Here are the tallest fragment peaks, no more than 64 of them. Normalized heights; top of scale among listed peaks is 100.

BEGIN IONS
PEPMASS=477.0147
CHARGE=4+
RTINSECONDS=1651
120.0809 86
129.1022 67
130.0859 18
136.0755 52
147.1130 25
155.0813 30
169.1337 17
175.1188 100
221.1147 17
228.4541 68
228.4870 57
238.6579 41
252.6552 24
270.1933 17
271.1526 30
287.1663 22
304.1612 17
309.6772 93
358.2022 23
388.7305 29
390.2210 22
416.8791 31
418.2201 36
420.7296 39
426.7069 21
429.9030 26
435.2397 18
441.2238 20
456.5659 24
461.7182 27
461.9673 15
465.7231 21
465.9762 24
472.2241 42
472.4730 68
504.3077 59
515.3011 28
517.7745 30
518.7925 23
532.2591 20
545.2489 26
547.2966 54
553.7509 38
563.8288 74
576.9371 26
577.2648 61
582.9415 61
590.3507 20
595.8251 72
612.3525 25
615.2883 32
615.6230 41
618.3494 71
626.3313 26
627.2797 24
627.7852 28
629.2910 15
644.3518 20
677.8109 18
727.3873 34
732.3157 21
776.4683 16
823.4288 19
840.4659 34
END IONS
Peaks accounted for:
175.1188,y1
252.6552,b4++
270.1933,b2
309.6772,b5++
358.2022,b6++
388.7305,y7-CH4SO++
420.7296,y7++
429.9030,y12+++
435.2397,b8++
504.3077,b4
515.3011,y10-CH4SO++
518.7925,y9++
547.2966,y10++
563.8288,y11-CH4SO++
590.3507,a5
595.8251,y11++
612.3525,y12-CH4SO++
618.3494,b5
644.3518,y12++
823.4288,y7-NH3
Candidates, best first:
#1 LRPHNPPGPVPM[Oxidation]APRPR	0.95
Calculated monoisotopic mass: 1904.0315 Da
Precursor error: -1.0 ppm
Explained intensity: 37%
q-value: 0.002
Protein: Zinc finger protein 48 (ZNF48, Q96MX3)
Specificity: one end was not made by the enzyme
Residues the ladder does not order: L1-R2, P3-H4, P9-V10, P11-P16

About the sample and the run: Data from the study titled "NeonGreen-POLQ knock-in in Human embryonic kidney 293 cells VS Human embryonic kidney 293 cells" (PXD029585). The origin of the sample is Homo sapiens. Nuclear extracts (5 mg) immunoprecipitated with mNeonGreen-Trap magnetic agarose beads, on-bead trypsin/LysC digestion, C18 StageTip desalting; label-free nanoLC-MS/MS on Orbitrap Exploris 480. Experimental condition: strain: HEK-293T; material: nuclear extract; extract: mNeonGreen-Trap immunoprecipitation. Proteolysis: trypsin. Fragmentation: HCD; instrument: Orbitrap Exploris 480.